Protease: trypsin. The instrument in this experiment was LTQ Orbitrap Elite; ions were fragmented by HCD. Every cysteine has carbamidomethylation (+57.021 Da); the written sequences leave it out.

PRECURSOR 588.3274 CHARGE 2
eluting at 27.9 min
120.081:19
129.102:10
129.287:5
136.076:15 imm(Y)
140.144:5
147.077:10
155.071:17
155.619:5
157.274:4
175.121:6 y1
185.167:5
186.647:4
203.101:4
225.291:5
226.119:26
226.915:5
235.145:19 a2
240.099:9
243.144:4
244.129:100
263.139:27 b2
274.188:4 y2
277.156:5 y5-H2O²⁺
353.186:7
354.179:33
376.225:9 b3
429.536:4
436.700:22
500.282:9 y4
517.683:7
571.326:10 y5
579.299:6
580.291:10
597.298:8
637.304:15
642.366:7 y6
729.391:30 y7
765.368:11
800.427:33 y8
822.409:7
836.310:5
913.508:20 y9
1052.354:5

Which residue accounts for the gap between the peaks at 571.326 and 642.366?
Gap of 71.040 observed, consistent with residue mass 71.037 for alanine (A).

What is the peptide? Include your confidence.
VYLASAAPEVR [99%]

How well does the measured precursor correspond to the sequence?
Compared with the calculated m/z (588.3246), the error amounts to +4.8 ppm.

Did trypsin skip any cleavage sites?
Count: 0.

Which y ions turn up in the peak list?
y1, y2, y4, y5, y6, y7, y8 and y9.

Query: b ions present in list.
b2 and b3.